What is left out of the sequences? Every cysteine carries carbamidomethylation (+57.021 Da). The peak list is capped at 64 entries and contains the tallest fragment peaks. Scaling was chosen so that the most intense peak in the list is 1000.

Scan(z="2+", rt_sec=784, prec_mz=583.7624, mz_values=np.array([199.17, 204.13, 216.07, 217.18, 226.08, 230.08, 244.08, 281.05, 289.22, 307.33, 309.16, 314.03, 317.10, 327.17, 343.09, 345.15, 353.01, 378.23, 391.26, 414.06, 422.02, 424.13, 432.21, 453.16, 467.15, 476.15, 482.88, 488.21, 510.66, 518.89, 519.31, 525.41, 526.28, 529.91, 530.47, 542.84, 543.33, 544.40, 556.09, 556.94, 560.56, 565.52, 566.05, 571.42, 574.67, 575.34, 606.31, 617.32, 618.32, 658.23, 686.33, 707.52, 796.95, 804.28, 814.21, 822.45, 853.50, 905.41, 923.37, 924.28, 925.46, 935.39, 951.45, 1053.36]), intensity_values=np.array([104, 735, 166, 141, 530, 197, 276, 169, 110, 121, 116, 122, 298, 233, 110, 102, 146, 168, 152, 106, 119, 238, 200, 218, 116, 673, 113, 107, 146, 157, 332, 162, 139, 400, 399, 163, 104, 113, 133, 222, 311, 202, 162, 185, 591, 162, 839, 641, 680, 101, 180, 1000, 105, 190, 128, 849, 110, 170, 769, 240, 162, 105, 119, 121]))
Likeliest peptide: ENTDTSSDIGK
Match confidence: 99%
PTMs: none | Intensity explained: 45% | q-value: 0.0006 | Neutral mass: 1165.510 Da | Residues the ladder does not order: E1-N2, D8-I9, G10-K11
Identified fragments:
- y2, 204.13
- a2, 216.07
- b2-H2O, 226.08
- b2, 244.08
- a3, 317.10
- b3-H2O, 327.17
- b3, 345.15
- y4, 432.21
- y5, 519.31
- precursor-H2O^2, 574.67
- y6, 606.31
- y7, 707.52
- y8, 822.45
- y9-H2O, 905.41
- y9, 923.37
- y9 iso1, 924.28
- a9, 935.39

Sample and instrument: Organism(s): Mus musculus. The proteins underwent trypsin digestion. Fragmentation was carried out by HCD, with Orbitrap Eclipse as the instrument. Fragment masses are of low resolution, good to about 0.5 m/z.